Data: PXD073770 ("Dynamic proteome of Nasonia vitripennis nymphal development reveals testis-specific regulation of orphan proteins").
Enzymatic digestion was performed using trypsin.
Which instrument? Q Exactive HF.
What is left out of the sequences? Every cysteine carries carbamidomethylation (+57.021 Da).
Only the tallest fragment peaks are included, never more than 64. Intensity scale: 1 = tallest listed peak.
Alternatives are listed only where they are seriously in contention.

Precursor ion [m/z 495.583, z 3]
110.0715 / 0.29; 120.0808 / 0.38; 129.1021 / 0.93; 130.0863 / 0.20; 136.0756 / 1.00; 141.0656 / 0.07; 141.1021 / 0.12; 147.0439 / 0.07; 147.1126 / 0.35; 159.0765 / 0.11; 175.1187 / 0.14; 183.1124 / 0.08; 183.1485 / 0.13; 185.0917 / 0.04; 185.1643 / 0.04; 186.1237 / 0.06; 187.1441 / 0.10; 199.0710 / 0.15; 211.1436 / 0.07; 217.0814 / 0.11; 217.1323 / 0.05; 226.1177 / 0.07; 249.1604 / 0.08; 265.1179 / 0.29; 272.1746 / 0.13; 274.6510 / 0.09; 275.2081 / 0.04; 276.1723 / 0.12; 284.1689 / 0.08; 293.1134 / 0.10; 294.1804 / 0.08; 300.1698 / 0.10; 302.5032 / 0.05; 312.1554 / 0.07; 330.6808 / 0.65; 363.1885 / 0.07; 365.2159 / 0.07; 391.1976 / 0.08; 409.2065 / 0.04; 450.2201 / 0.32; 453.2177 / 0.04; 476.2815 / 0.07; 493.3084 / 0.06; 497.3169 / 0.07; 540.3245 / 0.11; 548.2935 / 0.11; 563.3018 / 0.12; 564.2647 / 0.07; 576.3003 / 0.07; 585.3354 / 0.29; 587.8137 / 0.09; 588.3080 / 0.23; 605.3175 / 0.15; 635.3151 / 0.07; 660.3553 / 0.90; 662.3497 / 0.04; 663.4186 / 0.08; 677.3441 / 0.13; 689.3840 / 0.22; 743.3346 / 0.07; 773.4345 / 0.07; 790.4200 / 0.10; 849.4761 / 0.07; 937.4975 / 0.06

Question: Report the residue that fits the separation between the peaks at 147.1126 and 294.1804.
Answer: The gap equals 147.0678 and corresponds to phenylalanine (F), which has a residue mass of 147.0684.

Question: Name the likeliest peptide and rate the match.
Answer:
1. YEQTNGEGLKAFK: secure

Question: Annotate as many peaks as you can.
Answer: 120.0808 Imm-F, 129.1021 y1-H2O, 130.0863 y1-NH3, 136.0756 Imm-Y, 147.1126 y1, 183.1124 y3^2, 265.1179 a2, 276.1723 y2-H2O, 293.1134 b2, 294.1804 y2, 365.2159 y3, 476.2815 y4-NH3, 493.3084 y4, 587.8137 y11-H2O^2, 588.3080 y11-NH3^2, 663.4186 y6, 849.4761 y8
Likely interfering peptide: KNPAHFLLSTNDK (3+), giving 548.2935 b5, 564.2647 y5, 677.3441 y6, 937.4975 y8